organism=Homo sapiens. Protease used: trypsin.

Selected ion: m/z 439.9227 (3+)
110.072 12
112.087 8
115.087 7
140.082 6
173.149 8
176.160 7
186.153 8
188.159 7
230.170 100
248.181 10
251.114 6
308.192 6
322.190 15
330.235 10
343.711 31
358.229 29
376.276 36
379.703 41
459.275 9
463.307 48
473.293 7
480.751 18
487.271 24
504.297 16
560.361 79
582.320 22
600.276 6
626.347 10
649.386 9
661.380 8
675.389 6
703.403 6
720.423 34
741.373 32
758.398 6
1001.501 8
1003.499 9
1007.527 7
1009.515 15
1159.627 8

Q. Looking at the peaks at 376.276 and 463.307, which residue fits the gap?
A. The observed gap, 87.031, agrees with the residue mass of serine (S), 87.032.

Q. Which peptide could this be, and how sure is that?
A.
1. [+229.1629]-QERDPSK[+229.1629] (99%)

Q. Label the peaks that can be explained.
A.
ion	m/z
imm(R-NH3)	112.087
whole tag	230.170
b3++	322.190
a1	330.235
b1	358.229
y1	376.276
b4++	379.703
a2	459.275
y2	463.307
b2	487.271
y3	560.361
b3-NH3	626.347
y4	675.389
b4-NH3	741.373
b4	758.398

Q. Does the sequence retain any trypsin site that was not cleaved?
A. Number missed: 1, directly after R3.

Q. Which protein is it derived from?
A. Glyceraldehyde-3-phosphate dehydrogenase (GAPDH, P04406), residues 78 to 84.